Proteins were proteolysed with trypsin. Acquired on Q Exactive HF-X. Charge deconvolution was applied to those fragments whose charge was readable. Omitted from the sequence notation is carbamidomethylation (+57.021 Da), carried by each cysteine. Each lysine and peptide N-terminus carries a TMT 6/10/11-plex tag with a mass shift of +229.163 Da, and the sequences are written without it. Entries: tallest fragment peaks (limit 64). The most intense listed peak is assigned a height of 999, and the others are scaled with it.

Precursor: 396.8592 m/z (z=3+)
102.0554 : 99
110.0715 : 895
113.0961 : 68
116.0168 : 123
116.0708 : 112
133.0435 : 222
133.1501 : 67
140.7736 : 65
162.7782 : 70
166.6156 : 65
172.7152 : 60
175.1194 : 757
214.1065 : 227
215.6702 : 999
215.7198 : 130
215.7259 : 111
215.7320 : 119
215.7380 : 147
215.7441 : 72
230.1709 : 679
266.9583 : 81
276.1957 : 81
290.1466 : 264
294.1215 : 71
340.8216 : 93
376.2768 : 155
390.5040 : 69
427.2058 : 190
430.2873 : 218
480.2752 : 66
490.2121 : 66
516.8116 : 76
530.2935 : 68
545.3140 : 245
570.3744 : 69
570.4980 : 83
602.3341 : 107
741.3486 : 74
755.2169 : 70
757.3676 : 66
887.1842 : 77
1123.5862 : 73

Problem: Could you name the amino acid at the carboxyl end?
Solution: Arginine, symbol R.

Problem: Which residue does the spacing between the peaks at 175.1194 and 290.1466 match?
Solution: The observed gap, 115.0272, agrees with the residue mass of aspartate (D), 115.0269.

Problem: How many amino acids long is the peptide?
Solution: The peptide has 8 residues.

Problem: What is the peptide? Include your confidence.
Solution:
1) LSDGCHDR 0.99

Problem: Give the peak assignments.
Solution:
ion	m/z
immonium H	110.0715
immonium C(cam)	133.0435
y1	175.1194
y3²⁺	214.1065
whole tag	230.1709
y2	290.1466
y4²⁺	294.1215
y3	427.2058
b2	430.2873
b3	545.3140
b4	602.3341